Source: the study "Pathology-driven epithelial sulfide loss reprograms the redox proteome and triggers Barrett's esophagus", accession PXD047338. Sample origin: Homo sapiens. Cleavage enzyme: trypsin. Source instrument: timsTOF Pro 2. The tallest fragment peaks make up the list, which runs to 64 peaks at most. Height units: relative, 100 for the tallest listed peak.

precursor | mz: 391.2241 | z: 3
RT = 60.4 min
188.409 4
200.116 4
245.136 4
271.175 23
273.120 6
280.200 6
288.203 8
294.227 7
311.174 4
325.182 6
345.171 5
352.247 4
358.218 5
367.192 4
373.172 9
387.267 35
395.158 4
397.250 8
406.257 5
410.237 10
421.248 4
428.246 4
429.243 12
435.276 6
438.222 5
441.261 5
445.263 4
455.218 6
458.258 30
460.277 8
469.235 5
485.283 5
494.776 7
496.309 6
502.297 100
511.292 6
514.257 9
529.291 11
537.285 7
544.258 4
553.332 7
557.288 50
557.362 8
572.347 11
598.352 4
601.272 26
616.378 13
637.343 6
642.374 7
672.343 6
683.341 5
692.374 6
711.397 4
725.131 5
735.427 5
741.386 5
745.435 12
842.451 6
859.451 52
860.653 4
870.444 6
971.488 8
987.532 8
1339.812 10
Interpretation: ALKDEIDVLR (0.99)
Calculated mass: 1170.6608 Da
Error: -8.8 ppm
Bond coverage: 7 of 9
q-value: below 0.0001
Species: Homo sapiens
Measured neutral mass: 1170.650 Da
Residues the ladder does not order: A1-L2, L9-R10
Fragment matches:
mz,ion
271.175,y2-17
288.203,y2
387.267,y3
410.237,b4-18
428.246,b4
502.297,y4
529.291,a5
557.288,b5
598.352,y5-17
859.451,y7
987.532,y8